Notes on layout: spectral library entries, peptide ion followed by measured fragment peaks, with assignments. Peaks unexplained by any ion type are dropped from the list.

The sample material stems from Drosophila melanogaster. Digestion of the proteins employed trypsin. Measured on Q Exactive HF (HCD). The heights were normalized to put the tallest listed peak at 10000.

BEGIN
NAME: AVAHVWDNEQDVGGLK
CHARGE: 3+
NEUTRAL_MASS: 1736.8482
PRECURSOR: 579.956
mz	I(rel)	assignment
129.1027	1785	y_1-H2O
130.0866	1161	y_1-NH3
143.1181	5215	a_2
147.1131	2378	y_1
159.0922	894	Imm-W
171.1133	2037	b_2
209.1033	2678	int AH
244.0938	1088	int NE
260.1989	907	y_2
308.1718	3403	int VAH
317.2191	961	y_3
329.1456	1449	int DVGG
351.2144	1031	a_4
374.2400	6929	y_4
379.2100	2360	b_4
473.3084	5439	y_5
478.2765	3955	b_5
588.3354	10000	y_6
664.3529	1577	b_6
698.3876	1759	y_7-H2O
699.3672	4558	y_7-NH3
716.3973	3994	y_7
779.3889	3350	b_7
827.4321	1045	y_8-H2O
845.4431	1801	y_8
893.4225	2527	b_8
1022.4728	2010	b_9
END
Conf.: high

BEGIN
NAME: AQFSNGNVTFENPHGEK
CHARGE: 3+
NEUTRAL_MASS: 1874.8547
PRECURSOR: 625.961
mz	I(rel)	assignment
147.1135	642	y_1
172.0718	717	int NG
183.0773	4009	b_2-NH3
200.1037	6401	b_2
333.1768	1647	y_3
470.2382	1243	y_4
549.2750	695	y_5-H2O
567.2926	3823	y_5
681.3311	1974	y_6
792.3664	695	y_7-H2O
810.3804	2986	y_7
957.4468	5591	y_8
1040.4785	864	y_9-H2O
1058.4944	10000	y_9
1157.5598	1941	y_10
1271.6036	694	y_11
1328.6208	829	y_12
END
Conf.: high

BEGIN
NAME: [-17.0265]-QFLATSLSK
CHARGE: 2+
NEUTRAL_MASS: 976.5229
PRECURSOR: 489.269
mz	I(rel)	assignment
84.0452	629	a_1
84.0817	1351	Imm-K-NH3
86.0972	10000	Imm-L/I
120.0813	5093	Imm-F
129.1028	999	y_1-H2O
130.0866	640	y_1-NH3
147.1129	1172	y_1
173.1292	399	int SL-CO
185.1288	469	int LA
201.1238	611	int SL
231.1145	1282	a_2
233.1651	740	int FL-CO
234.1452	1646	y_2
261.1580	494	int FL
344.1986	528	a_3
347.2287	498	y_3
372.1924	1945	b_3
434.2625	1428	y_4
443.2279	406	b_4
535.3102	3657	y_5
588.3369	1129	y_6-H2O
606.3474	3892	y_6
719.4309	573	y_7
END
Conf.: high

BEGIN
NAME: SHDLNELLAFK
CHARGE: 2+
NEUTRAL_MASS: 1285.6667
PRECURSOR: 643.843
mz	I(rel)	assignment
110.0715	1624	Imm-H
120.0813	8442	Imm-F
129.1024	3714	y_1-H2O
130.0862	2241	y_1-NH3
147.1129	3176	y_1
197.1040	1958	a_2
225.0989	10000	b_2
294.1821	3734	y_2
340.1248	3969	b_3
365.2186	1756	y_3
472.2069	2399	int DLNE
600.3300	2502	y_10++
696.2968	2155	b_6
809.3759	4552	b_7
947.5588	3037	y_8
993.4963	2258	b_9
1062.5837	7893	y_9
END
Conf.: high

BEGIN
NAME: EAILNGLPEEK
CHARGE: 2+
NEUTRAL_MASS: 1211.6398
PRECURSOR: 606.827
mz	I(rel)	assignment
84.0451	759	Imm-E-H2O
84.0815	713	Imm-K-NH3
86.0972	9512	Imm-L/I
129.1025	1366	y_1-H2O
130.0869	657	y_1-NH3
147.1131	1193	y_1
173.0926	1854	a_2
183.0766	1066	b_2-H2O
199.1805	703	int IL-CO
201.0874	5005	b_2
227.1043	641	int PE
227.1760	637	int IL
258.1454	1041	y_2-H2O
268.1652	1115	int GLP
276.1554	1442	y_2
296.1620	1008	b_3-H2O
314.1713	2472	b_3
356.1453	1226	int PEE
502.2516	10000	y_4
580.3109	1022	b_6-H2O
615.3376	610	y_5
672.3552	3689	y_6
769.3790	1425	y_7-NH3
786.4025	5977	y_7
882.4628	682	y_8-NH3
899.4850	5254	y_8
END
Conf.: high